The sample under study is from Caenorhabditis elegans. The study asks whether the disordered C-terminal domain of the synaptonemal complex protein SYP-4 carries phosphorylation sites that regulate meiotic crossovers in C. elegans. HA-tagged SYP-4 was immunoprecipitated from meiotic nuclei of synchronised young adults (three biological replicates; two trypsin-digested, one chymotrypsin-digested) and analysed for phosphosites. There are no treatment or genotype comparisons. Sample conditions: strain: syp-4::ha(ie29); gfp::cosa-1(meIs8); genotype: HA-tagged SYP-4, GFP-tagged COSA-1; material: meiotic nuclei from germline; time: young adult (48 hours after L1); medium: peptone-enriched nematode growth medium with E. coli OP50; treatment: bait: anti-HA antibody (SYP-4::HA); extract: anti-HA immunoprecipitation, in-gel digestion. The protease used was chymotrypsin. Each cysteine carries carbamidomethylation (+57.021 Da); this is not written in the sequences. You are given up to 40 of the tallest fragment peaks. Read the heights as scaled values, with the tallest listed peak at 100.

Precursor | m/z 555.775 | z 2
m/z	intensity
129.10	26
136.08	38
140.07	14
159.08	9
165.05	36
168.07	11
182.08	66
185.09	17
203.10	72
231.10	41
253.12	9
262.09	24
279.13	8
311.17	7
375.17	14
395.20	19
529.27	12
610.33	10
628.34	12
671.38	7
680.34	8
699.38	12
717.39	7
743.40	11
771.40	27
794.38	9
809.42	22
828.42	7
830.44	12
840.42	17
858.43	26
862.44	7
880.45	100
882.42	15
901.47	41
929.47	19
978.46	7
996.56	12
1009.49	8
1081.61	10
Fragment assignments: 136.08 [Y immonium] | 159.08 [internal-SA] | 182.08 [y1] | 203.10 [a2] | 231.10 [b2] | 253.12 [y2] | 529.27 [b5] | 743.40 [a7] | 771.40 [b7] | 809.42 [y7] | 830.44 [a8] | 840.42 [b8-H2O] | 858.43 [b8] | 862.44 [y8-H2O] | 880.45 [y8] | 901.47 [a9] | 929.47 [b9] | 1009.49 [y9]
Assignment: TEAARIESAY
ID confidence: very high
Theoretical neutral mass: 1109.5353 Da | Explained intensity: 65% | Taxon: Caenorhabditis elegans | Stretches of unproven order: A4-R5, I6-E7